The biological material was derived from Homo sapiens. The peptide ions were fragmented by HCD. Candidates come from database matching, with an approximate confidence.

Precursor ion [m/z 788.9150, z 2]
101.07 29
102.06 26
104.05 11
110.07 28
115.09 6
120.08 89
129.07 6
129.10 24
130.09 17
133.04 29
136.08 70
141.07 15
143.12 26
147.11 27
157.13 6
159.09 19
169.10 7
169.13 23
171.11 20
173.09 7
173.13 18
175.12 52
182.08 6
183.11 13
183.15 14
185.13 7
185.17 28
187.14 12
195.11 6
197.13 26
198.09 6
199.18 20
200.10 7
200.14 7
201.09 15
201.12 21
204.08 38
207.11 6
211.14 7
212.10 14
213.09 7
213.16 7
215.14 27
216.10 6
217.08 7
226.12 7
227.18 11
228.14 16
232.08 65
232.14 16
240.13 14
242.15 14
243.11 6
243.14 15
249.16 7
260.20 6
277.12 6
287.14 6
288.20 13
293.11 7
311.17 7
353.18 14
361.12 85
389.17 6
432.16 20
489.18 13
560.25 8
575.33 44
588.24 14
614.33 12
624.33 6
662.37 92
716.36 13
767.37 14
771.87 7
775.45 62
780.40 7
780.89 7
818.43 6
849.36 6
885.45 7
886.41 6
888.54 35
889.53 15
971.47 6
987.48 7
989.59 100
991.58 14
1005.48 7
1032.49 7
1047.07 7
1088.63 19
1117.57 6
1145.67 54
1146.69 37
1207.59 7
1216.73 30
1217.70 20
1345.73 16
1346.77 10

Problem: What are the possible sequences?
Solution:
- C(+57.02)AEAGVTLISPFVGR [99%]

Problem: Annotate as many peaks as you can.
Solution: 101.07 is internal AG-CO, 102.06 is imm E, 120.08 is imm F, 129.07 is internal AG, 133.04 is a1, 173.09 is internal AE-CO, 173.13 is internal VT-CO, 175.12 is y1, 183.11 is internal VT-H2O, 187.14 is internal TL-CO, 197.13 is internal TL-H2O, 199.18 is internal LI-CO, 201.09 is internal AE, 201.12 is internal VT, 204.08 is a2, 215.14 is internal TL, 227.18 is internal LI, 228.14 is internal AGV, 232.08 is b2, 232.14 is y2, 361.12 is b3, 432.16 is b4, 489.18 is b5, 560.25 is a6, 575.33 is y5, 588.24 is b6, 662.37 is y6, 775.45 is y7, 780.40 is prec-NH3^2, 888.54 is y8, 989.59 is y9, 1088.63 is y10, 1145.67 is y11, 1216.73 is y12, 1345.73 is y13